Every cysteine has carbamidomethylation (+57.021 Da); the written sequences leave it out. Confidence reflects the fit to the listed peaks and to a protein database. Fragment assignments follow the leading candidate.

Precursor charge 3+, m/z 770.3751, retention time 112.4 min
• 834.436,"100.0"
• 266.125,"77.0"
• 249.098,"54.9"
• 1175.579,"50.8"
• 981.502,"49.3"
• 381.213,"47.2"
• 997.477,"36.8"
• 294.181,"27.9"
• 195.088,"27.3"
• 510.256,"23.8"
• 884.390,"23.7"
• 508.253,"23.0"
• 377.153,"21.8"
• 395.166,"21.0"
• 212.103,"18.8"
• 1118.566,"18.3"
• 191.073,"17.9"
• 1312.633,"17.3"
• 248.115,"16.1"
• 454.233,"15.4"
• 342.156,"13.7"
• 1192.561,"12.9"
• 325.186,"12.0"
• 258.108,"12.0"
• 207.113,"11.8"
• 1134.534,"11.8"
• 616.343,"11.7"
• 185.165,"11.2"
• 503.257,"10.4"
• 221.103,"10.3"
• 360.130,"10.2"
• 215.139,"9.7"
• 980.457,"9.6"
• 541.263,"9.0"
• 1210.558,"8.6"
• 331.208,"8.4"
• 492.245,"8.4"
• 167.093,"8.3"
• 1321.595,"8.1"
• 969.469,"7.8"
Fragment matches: 294.181 (y2 +FK) | 381.213 (y3 +S) | 510.256 (y4 +E) | 834.436 (y7 +PNI) | 981.502 (y8 +F) | 1118.566 (y9 +H) | 1175.579 (y10 +G) | 1312.633 (y11 +H) | 266.125 (b2 +HQ) | 395.166 (b3 +E) | 508.253 (b4 +I) | 884.390 (b7 +FDN) | 997.477 (b8 +L) | 1134.534 (b9 +H) | 492.245 (y4-H2O) | 248.115 (b2-H2O) | 249.098 (b2-NH3) | 377.153 (b3-H2O) | 980.457 (b8-NH3) | 167.093 (int HG-CO) | 195.088 (int HG) | 212.103 (int PN) | 258.108 (int QE) | 325.186 (int PNI) | 342.156 (int GHF) | 541.263 (int PNIES)
ID: HQEIFDNLHGHFPNIESFK
Probability: 0.99
Formula: C106H149N29O30 | Monoisotopic mass: 2308.1025 Da | Error: +0.4 ppm | Explained intensity: 83% | Backbone bonds with an ion: 12 of 18 | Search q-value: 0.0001 | Order not shown by the fragments: H1-Q2, F5-N7, P13-I15, F18-K19

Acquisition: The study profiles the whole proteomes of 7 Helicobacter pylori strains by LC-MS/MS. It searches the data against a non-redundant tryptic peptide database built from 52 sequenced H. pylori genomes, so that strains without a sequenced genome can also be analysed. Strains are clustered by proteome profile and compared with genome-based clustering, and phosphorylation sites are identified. Conditions of this sample: organism: Helicobacter pylori. enzyme=trypsin.